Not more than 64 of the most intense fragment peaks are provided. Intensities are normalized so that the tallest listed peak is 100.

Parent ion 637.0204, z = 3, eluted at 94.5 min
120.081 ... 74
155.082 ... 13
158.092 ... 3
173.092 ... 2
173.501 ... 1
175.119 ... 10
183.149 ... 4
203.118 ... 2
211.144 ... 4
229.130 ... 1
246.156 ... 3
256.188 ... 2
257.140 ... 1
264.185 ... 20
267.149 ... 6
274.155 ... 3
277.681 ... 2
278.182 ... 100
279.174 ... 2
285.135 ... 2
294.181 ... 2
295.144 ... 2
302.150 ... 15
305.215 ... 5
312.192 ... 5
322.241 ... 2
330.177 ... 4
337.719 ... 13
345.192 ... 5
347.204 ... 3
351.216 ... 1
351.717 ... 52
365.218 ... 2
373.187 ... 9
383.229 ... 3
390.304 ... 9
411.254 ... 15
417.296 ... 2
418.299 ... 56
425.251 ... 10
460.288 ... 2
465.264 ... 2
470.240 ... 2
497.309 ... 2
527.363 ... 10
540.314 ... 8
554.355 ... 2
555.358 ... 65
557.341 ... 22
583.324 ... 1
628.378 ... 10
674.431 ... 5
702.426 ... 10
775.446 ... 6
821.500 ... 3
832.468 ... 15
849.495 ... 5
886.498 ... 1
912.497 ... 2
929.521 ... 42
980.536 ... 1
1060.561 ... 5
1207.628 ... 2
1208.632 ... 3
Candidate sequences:
1. [TMTpro]-LHFFMPGFAPLTAR | 99%
Calculated monoisotopic mass: 1908.0405 Da
Precursor mass error: -0.6 ppm
Explained intensity: 89%
Bonds covered: 13 of 13
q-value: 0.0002
Precursor neutral mass: 1908.039 Da
Labelled peaks:
120.081 → imm F
155.082 → int PG
158.092 → y1-NH3
173.092 → int TA
175.119 → y1
183.149 → int PL-CO
211.144 → int PL
229.130 → y2-NH3
246.156 → y2
257.140 → int HF-CO
267.149 → int FF-CO
278.182 → b2^2
279.174 → y5^2
285.135 → int HF
294.181 → int PLT-H2O
295.144 → int FF
302.150 → int PGF
305.215 → tag ion
312.192 → int PLT
330.177 → y3-NH3
347.204 → y3
351.717 → b3^2
373.187 → int PGFA
383.229 → int APLT
390.304 → a1
418.299 → b1
425.251 → b4^2
460.288 → y4
465.264 → y9^2
470.240 → int PGFAP
527.363 → a2
540.314 → y5-NH3
555.358 → b2
557.341 → y5
583.324 → int PGFAPL
628.378 → y6
674.431 → a3
702.426 → b3
775.446 → y7
821.500 → a4
832.468 → y8
849.495 → b4
912.497 → y9-NH3
929.521 → y9
980.536 → b5
1060.561 → y10
1207.628 → y11
1208.632 → y11 M+1

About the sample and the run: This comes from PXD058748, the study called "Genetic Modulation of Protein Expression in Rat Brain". The origin of the sample is Rattus norvegicus. Conditions of this sample: material: whole brain. Digestion enzyme: trypsin. Fragment spectra were generated by HCD and measured on Orbitrap Fusion.